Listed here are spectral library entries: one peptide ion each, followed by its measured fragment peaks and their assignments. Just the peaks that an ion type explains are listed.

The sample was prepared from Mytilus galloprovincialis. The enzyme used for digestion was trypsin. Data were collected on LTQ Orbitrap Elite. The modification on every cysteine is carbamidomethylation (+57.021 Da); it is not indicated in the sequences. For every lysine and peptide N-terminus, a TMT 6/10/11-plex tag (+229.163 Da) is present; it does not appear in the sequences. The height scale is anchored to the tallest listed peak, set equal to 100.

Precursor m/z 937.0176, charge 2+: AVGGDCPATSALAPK
```text
133.043		4 <Imm-C(cam)>
230.170		100 <whole tag>
252.134		9 <internal PAT-H2O>
270.145		6 <internal PAT>
273.212		24 <a1>
301.207		44 <b1>
372.280		12 <a2>
376.276		20 <y1>
390.107		4 <internal GGDC>
400.275		23 <b2>
457.298		8 <b3>
473.328		100 <y2>
514.315		5 <b4>
544.364		22 <y3>
629.345		55 <b5>
657.448		6 <y4>
728.485		4 <y5>
761.380		18 <a6>
789.376		43 <b6>
929.472		7 <a8>
957.467		9 <b8>
1145.540		9 <b10>
1216.581		18 <b11>
```
Confidence in the match: 0.99

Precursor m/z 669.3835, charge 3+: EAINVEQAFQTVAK
```text
101.070		19 <Imm-Q>
120.081		35 <Imm-F>
230.170		38 <whole tag>
376.276		39 <y1>
430.250		40 <b2>
447.314		51 <y2>
543.334		44 <b3>
546.380		38 <y3>
647.431		43 <y4>
657.376		100 <b4>
756.449		41 <b5>
775.482		19 <y5>
857.495		10 <a6>
885.488		54 <b6>
1013.538		24 <b7>
```
Confidence in the match: 0.99